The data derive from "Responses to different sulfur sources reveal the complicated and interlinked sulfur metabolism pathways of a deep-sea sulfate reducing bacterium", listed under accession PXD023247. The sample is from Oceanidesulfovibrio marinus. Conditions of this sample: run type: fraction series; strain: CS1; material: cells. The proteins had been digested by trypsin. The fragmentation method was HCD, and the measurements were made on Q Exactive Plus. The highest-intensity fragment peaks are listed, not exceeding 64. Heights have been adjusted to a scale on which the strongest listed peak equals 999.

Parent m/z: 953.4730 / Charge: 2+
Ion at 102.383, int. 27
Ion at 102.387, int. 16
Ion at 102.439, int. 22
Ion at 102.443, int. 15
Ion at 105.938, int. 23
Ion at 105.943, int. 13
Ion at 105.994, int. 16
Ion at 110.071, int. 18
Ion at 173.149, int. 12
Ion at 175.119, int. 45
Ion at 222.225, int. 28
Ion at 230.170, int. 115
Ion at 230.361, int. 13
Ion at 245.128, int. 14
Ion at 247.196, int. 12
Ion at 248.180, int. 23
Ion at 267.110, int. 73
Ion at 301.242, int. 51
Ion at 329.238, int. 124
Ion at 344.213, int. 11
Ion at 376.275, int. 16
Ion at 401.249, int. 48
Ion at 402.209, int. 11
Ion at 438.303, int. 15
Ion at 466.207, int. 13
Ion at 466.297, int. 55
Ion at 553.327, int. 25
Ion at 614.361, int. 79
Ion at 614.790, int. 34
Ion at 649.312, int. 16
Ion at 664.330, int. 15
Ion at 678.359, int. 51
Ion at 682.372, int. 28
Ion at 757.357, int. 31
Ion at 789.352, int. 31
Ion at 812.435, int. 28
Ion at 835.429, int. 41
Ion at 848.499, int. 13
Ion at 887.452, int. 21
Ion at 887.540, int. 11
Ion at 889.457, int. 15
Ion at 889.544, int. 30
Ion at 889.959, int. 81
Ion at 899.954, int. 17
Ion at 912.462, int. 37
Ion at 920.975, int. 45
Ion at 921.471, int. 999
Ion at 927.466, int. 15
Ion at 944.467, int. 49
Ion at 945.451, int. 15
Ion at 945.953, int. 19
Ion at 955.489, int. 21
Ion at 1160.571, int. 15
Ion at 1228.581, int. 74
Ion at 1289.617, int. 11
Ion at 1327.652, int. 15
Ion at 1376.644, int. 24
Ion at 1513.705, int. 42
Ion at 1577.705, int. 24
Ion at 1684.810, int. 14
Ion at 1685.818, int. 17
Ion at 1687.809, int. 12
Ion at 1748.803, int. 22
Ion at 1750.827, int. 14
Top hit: [TMT6plex]-VHSEC[Carbamidomethyl]LTGDVLGSM[Oxidation]R [very high]
Precursor mass error: +1.4 ppm
Cleavages seen: 9 of 14
Protein match: Riboflavin biosynthesis protein RibBA (ribBA, A0A6M4X8P4)
Protein's organism: Oceanidesulfovibrio marinus
Measured neutral mass: 1904.931 Da
Peaks accounted for: Imm-H at 110.071, y1 at 175.119, cleaved tag at 230.170, a1 at 301.242, b1 at 329.238, y4-CH4SO at 402.209, a2 at 438.303, y4 at 466.207, b2 at 466.297, b3 at 553.327, y6-CH4SO at 614.361, b9++ at 614.790, b10++ at 664.330, y6 at 678.359, b4 at 682.372, y14-CH4SO++ at 757.357, y14++ at 789.352, y9-CH4SO at 887.452, prec-CH4SO++ at 921.471, prec-H2O++ at 944.467, b6 at 955.489, y11-CH4SO at 1160.571, b9 at 1228.581, y12-CH4SO at 1289.617, b10 at 1327.652, y13-CH4SO at 1376.644, y14-CH4SO at 1513.705, y14 at 1577.705